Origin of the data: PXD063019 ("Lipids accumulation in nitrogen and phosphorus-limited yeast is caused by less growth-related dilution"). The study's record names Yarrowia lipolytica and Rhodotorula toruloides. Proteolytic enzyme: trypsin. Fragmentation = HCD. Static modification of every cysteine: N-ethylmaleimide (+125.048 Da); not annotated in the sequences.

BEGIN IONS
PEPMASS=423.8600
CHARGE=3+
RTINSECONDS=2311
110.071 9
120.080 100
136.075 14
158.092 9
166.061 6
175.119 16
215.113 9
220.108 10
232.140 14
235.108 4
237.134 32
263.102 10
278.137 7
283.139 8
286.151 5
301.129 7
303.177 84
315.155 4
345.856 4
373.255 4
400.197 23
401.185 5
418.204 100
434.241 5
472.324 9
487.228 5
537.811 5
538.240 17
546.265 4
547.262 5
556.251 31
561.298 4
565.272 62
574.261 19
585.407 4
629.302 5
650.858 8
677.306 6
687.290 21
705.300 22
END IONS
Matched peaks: 175.12: y1 +R; 232.14: y2 +G; 303.18: y3 +A; 418.20: y4 +D; 565.27: y5 +F; 283.14: y5++; 237.13: b2 +VH; 400.20: b3 +Y; 487.23: b4 +S; 574.26: b5 +S; 705.30: b6 +M; 158.09: y1-NH3; 215.11: y2-NH3; 286.15: y3-NH3; 547.26: y5-H2O; 556.25: b5-H2O; 687.29: b6-H2O; 546.27: a5; 677.31: a6; 235.11: int FD-CO; 263.10: int FD; 301.13: int HY; 110.07: imm. H; 120.08: imm. F; 136.08: imm. Y
Likeliest peptide: VHYSSMFDAGR
Confidence: 0.99
Modifications: none
Formula: C55H80N16O17S
Error: -2.1 ppm
Measured neutral mass: 1268.558 Da
Order taken from the database: V1-H2